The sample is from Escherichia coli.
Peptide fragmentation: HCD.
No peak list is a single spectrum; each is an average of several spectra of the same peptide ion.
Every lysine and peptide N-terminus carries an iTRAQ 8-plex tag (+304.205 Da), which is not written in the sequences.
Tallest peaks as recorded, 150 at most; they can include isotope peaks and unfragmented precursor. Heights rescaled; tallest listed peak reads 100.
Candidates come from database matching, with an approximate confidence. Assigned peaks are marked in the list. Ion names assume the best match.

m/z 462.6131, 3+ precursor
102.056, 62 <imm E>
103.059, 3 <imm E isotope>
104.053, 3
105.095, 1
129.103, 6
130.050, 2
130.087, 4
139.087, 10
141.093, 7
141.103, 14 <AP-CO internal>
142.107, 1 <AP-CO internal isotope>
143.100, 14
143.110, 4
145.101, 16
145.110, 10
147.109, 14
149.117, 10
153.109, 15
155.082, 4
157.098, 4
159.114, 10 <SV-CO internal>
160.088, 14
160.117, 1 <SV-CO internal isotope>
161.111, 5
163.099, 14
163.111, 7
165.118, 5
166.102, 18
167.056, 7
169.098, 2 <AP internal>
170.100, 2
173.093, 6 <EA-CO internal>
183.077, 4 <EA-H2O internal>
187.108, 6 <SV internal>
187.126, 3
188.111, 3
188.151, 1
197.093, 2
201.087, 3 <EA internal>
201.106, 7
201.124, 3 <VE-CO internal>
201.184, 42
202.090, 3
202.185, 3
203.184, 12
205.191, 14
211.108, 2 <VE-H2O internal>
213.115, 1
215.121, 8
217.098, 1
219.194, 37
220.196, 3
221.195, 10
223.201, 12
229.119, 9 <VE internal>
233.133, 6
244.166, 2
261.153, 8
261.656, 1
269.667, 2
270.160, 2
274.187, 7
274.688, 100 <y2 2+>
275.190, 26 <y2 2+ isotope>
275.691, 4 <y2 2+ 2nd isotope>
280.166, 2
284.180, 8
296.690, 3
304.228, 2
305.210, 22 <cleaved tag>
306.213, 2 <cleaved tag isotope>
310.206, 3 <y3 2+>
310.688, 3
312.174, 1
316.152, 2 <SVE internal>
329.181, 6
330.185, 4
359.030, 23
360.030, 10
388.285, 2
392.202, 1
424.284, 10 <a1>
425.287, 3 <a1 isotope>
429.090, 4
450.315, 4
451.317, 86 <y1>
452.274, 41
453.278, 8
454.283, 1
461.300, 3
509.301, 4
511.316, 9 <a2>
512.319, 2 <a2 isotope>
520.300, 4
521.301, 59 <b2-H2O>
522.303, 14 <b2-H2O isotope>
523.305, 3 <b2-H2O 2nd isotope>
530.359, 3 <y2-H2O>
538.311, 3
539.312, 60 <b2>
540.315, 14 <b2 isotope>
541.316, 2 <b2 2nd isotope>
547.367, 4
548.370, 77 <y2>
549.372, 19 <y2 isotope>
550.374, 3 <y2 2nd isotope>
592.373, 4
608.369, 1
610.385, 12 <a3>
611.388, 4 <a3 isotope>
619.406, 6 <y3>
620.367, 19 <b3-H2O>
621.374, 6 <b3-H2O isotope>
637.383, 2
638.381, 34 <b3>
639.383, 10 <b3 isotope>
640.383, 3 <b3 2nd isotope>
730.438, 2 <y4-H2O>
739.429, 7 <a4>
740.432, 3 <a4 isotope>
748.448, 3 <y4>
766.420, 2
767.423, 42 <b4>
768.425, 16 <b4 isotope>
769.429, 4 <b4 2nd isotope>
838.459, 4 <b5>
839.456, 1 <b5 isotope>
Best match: FSVEAPK
Chance of being right: 99%
Formula: C50[13C]14H104N14[15N]2O17
Calculated monoisotopic mass: 1384.8176 Da
Explained intensity: 61%
Species: Escherichia coli
Stretches of unproven order: F1-S2